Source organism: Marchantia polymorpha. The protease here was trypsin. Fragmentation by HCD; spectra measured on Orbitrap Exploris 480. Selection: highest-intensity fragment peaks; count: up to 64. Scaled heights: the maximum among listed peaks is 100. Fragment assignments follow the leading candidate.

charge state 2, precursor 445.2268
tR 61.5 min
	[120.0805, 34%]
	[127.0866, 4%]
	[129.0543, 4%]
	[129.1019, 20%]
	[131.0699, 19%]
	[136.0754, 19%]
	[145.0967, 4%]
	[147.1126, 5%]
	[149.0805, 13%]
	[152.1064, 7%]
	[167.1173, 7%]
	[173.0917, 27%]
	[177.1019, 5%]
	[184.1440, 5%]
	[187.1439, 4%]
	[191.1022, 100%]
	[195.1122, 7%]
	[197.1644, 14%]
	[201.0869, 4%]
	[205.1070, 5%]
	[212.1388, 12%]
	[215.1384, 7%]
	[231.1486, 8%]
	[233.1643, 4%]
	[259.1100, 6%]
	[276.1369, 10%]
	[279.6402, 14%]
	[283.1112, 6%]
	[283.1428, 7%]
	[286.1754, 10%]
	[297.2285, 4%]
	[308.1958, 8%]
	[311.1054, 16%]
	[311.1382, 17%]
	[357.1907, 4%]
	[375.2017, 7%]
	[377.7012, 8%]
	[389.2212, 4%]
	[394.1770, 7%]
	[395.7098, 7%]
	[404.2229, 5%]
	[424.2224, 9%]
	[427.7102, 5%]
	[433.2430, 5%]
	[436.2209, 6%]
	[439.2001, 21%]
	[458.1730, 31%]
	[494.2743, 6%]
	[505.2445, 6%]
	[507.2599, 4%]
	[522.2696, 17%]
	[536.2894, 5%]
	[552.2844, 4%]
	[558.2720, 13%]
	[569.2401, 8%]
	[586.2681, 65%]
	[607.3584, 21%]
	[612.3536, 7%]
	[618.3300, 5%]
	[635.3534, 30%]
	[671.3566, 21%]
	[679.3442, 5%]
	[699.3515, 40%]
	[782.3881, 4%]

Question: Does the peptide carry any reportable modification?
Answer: Yes, the peptide is modified: oxidation on M2.

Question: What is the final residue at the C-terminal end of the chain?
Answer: Residue: alanine (A).

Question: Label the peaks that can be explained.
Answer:
immonium F 120.0805
immonium Y 136.0754
y2-H2O 173.0917
int. LT-CO 187.1439
y2 191.1022
b2-CH4SO 212.1388
int. LT 215.1384
b2-NH3 259.1100
b2 276.1369
int. M[Oxidation]Y-CO 283.1112
int. YF-CO 283.1428
y3-H2O 286.1754
int. M[Oxidation]Y 311.1054
int. YF 311.1382
b3-CH4SO 375.2017
int. YFL 424.2224
y4-H2O 433.2430
prec-H2O^2+ 436.2209
b3 439.2001
int. M[Oxidation]YF 458.1730
b4-CH4SO 522.2696
a4 558.2720
b4-NH3 569.2401
b4 586.2681
b5-CH4SO 635.3534
a5 671.3566
b5 699.3515
b6-H2O 782.3881

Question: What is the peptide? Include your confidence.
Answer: KM[Oxidation]YFLTA (probable, 95%)

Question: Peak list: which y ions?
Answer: y2.

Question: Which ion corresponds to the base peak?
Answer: m/z 191.1022 is labelled y2, which refers to the last 2 residues (TA), charge 1+.